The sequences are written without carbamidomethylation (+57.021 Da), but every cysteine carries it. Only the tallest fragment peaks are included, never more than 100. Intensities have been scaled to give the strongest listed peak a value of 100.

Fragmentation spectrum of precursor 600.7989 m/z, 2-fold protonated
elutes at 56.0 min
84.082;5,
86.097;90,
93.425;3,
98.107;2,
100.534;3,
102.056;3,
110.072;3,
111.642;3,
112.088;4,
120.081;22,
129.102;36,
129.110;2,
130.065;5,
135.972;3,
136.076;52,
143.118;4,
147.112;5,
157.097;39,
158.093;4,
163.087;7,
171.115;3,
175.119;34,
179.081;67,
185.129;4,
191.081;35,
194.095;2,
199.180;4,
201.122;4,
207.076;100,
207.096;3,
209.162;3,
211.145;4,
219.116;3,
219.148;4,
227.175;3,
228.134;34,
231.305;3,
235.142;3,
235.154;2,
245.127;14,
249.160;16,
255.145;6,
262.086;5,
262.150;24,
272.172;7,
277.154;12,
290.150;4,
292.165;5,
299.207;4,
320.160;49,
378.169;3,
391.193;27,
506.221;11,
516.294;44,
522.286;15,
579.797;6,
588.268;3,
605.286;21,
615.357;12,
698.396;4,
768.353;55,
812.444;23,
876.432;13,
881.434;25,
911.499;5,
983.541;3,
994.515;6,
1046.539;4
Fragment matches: 86.097 [immonium L/I] | 102.056 [immonium E] | 112.088 [immonium R-NH3] | 136.076 [immonium Y] | 158.093 [y1-NH3] | 175.119 [y1] | 179.081 [a1] | 199.180 [LI-CO internal] | 207.076 [b1] | 227.175 [LI internal] | 245.127 [y2-NH3] | 249.160 [IY-CO internal] | 262.150 [y2] | 277.154 [IY internal] | 292.165 [a2] | 320.160 [b2] | 391.193 [y3] | 506.221 [y4] | 588.268 [y5-NH3] | 605.286 [y5] | 768.353 [y6] | 881.434 [y7] | 994.515 [y8]
Call: [Carbamyl]-YLIYVDESR, 0.99
Elemental formula: C54H81N13O18
Theoretical neutral mass: 1199.5823 Da
Share of listed intensity explained: 61%
Backbone bonds with an ion: 8 of 8
From protein: Integrin beta-2 (ITGB2, P05107)
Precursor neutral mass: 1199.583 Da

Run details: Organism(s): Homo sapiens. Experimental condition: material: lung tissue; clinical group: lung squamous cell carcinoma tumor; method: label-free LC-MS/MS, Q Exactive, basic reversed-phase fractionation; fraction: bRPLC fraction 11. Digestion protease: trypsin. The fragments were produced by HCD.